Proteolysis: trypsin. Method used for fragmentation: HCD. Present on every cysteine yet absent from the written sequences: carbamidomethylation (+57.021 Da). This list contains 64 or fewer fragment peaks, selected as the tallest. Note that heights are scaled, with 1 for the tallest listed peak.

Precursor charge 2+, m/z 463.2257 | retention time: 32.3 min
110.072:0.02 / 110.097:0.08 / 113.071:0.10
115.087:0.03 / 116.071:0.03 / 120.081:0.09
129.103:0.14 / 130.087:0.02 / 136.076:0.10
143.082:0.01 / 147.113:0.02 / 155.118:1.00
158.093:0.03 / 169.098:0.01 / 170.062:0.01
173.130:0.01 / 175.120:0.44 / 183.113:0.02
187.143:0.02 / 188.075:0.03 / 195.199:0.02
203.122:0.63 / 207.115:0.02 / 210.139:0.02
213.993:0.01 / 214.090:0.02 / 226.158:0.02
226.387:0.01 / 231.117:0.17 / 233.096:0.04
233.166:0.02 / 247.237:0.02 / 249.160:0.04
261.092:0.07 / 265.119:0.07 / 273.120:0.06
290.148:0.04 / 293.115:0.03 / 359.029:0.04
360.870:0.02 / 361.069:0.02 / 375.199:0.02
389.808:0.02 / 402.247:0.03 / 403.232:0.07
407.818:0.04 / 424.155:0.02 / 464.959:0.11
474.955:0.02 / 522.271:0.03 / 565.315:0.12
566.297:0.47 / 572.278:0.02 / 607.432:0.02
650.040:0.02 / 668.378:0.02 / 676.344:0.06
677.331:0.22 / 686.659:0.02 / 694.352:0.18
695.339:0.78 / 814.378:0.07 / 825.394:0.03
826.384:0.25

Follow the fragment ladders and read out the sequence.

Precursor (2+) at m/z 463.2257: neutral mass 924.437 Da.

Start at 19.018 (water plus a proton) and follow the y series from the C-terminus:
y1 175.120: +156.102 = R
y2 290.148: +115.028 = a gap consistent with D
y3 403.232: +113.084 = L/I
y4 566.297: +163.065 = Y
y5 695.339: +129.042 = E
y6 826.384: +131.045 = M
Last y ion to MH+: 99.06 = V

Putting the steps together: VMEYL(115.028 Da)R. This is not a full sequence. Each L may be isoleucine.

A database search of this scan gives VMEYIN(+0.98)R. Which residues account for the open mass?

The gap of 115.028 is N(+0.98), calculated 115.027.
Peptide mass: 924.438 Da (calculated).

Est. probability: 0.99
Assignments: 136.08 immonium Y, 158.09 y1-NH3, 175.12 y1, 203.12 a2, 231.12 b2, 233.10 internal ME-CO, 261.09 internal ME, 265.12 internal EY-CO, 273.12 y2-NH3, 290.15 y2, 293.12 internal EY, 403.23 y3, 424.16 internal MEY, 566.30 y4, 677.33 y5-H2O, 695.34 y5, 826.38 y6